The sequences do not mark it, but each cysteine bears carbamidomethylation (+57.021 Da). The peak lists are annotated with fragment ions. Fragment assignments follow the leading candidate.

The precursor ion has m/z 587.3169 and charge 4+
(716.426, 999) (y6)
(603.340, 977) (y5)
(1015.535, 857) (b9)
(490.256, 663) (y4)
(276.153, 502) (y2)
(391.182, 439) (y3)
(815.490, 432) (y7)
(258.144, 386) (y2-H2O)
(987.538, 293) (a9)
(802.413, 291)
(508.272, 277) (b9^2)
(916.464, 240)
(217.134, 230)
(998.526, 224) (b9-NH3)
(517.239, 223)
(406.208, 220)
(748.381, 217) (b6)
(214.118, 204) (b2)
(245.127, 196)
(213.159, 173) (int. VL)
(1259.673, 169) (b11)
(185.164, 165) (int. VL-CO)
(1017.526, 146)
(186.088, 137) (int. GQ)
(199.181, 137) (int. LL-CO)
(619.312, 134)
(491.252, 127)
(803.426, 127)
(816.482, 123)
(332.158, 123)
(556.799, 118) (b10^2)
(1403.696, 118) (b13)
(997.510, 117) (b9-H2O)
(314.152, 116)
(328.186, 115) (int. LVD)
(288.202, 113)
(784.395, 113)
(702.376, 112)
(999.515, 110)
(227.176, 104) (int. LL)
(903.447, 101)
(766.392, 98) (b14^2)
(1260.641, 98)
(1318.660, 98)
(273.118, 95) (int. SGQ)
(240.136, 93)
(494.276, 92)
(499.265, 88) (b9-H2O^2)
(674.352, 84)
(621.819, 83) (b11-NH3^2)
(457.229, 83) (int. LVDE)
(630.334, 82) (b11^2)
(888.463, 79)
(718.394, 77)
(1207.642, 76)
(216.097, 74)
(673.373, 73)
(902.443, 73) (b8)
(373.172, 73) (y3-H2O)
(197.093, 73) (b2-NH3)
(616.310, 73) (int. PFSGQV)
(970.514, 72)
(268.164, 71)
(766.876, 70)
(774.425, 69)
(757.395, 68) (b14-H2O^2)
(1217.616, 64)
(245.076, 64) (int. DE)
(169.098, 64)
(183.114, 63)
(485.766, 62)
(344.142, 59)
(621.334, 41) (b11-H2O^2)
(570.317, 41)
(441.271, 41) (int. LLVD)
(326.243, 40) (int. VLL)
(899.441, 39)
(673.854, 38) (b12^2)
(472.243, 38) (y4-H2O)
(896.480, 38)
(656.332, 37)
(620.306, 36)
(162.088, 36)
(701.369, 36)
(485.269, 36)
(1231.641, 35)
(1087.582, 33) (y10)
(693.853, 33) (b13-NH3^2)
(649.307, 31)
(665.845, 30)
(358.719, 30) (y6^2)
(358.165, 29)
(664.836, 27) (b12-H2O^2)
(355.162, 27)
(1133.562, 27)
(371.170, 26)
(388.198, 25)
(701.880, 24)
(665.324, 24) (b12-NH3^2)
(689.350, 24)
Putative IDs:
- VNTNYRPGLPFSGQVLLVDEK: 99%
PTMs: none | Elemental formula: C106H168N28O32 | Calculated mass: 2345.2379 Da | Mass error: +0.2 ppm | Matched intensity: 65% | Backbone bonds with an ion: 14 of 20 | Protein's organism: Mus musculus | Observed mass: 2345.238 Da | Order not shown by the fragments: V1-N2, T3-R6, P7-G8, E20-K21

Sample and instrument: In terms of species, the sample is from Mus musculus. Sample conditions: material: plasma-derived exosomes; treatment: macrophage depletion. Protease for the digest: trypsin. Analysis was carried out on Q Exactive.